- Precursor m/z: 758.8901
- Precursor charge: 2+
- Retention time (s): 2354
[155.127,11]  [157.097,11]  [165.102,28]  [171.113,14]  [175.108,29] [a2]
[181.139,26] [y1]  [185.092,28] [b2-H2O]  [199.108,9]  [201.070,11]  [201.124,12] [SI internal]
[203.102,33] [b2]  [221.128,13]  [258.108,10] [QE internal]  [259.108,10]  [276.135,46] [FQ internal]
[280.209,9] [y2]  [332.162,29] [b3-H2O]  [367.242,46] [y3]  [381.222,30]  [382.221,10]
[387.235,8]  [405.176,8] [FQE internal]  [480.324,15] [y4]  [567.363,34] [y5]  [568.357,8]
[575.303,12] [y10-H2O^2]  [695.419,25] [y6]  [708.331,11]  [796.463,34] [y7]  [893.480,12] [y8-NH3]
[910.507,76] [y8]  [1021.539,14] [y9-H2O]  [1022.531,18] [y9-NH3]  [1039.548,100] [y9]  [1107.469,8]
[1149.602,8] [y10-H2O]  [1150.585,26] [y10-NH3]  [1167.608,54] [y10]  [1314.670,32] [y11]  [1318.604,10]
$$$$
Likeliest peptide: TTFQENTQSISVR[Label:13C(6)] (secure, 99%)
Explained intensity: 79% | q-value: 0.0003 | Precursor neutral mass: 1515.766 Da

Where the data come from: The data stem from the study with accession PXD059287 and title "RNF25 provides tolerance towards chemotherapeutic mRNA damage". In terms of species, the sample is from Homo sapiens. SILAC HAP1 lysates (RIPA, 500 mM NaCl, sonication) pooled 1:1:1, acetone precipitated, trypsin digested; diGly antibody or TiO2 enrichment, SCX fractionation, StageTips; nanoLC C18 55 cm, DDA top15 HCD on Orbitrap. Recorded for this sample: strain: HAP1; material: cells; dose: 5 µM; time: 4 hours; extract: diGly (ubiquitin remnant) peptide enrichment. The peptides come from proteins digested with trypsin. Peptides were fragmented with HCD and the spectra were recorded on Q Exactive Plus.